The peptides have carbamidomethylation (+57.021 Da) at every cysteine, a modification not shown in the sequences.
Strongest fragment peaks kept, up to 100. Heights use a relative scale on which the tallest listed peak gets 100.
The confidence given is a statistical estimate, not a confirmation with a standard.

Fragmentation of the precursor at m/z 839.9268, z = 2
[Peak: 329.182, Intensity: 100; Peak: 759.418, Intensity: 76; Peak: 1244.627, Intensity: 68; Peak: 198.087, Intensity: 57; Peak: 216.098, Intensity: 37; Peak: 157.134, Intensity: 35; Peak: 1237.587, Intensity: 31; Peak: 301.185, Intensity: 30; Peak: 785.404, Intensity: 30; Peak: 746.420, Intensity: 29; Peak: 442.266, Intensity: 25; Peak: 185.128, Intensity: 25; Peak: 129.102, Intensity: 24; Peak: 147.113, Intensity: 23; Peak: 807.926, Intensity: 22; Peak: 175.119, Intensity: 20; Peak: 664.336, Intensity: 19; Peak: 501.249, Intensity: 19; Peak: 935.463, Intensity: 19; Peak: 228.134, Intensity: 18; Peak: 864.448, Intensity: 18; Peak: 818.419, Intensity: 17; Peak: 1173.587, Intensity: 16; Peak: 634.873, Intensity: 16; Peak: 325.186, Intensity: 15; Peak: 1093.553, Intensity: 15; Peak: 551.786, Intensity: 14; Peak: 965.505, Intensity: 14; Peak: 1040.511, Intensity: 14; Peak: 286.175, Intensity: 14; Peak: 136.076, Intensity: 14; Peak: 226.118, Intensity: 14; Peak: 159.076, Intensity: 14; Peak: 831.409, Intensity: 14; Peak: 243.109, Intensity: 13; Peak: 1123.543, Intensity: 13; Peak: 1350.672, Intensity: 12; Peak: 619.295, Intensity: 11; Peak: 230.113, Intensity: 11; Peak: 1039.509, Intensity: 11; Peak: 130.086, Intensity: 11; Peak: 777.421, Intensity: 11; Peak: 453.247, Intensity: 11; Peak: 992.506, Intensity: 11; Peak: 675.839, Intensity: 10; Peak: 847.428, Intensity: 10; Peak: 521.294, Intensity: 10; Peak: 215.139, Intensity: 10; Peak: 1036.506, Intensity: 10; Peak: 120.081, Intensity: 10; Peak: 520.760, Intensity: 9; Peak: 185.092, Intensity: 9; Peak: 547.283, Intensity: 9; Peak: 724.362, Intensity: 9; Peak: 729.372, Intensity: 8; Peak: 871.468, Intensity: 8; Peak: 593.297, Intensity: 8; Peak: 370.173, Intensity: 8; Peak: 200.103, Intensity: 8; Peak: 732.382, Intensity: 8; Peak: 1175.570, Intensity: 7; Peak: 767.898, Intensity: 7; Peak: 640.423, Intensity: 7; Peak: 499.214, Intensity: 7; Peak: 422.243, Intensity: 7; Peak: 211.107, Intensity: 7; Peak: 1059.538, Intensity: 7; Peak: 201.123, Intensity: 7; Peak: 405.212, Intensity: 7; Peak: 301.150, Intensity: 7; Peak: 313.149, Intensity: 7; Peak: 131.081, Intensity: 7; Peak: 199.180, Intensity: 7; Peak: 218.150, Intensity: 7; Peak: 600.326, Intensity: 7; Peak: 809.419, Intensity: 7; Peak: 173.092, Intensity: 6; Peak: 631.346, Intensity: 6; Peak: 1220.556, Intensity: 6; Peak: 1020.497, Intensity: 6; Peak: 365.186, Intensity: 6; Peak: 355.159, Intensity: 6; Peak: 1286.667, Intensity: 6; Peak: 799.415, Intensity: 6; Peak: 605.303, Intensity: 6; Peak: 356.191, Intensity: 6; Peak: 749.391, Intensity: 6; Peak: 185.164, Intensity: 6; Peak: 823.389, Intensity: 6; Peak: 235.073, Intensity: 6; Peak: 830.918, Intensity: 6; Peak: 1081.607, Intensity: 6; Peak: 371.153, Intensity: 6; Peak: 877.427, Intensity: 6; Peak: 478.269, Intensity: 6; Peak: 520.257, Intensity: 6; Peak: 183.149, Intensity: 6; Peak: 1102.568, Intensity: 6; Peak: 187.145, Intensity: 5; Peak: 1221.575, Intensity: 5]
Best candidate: [Carbamyl]-TALINSTGEEVAM[Oxidation]RK
Confidence: high
Chemical formula: C68H119N21O26S | Calculated mass: 1677.8356 Da | Matched intensity: 36% | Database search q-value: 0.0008 | Protein: Prelamin-A/C (LMNA, P02545) | Measured neutral mass: 1677.839 Da | Order not shown by the fragments: G8-E9, E10-R14
Ion assignments:
- 147.113: y1
- 749.391: y6
- 935.463: y8
- 1036.506: y9
- 1123.543: y10
- 1237.587: y11
- 619.295: y11^2
- 1350.672: y12
- 675.839: y12^2
- 732.382: y13^2
- 767.898: y14^2
- 216.098: b2
- 329.182: b3
- 442.266: b4
- 129.102: y1-H2O
- 130.086: y1-NH3
- 871.468: y8-CH4SO
- 1059.538: y10-CH4SO
- 1173.587: y11-CH4SO
- 1220.556: y11-NH3
- 1286.667: y12-CH4SO
- 198.087: b2-H2O
- 301.185: a3
- 807.926: precursor-CH4SO^2
- 830.918: precursor-H2O^2
- 831.409: precursor-NH3^2

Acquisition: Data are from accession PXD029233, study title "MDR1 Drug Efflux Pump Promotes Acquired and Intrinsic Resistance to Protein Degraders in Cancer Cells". Source organism: Homo sapiens. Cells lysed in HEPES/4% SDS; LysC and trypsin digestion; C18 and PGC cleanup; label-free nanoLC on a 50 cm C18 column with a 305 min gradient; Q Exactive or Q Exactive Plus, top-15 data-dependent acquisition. Conditions of this sample: strain: SUM159; material: cancer cells; resistance: MZ1-resistant; extract: total proteome. The peptides result from digestion with trypsin. Note that fragmentation was by HCD.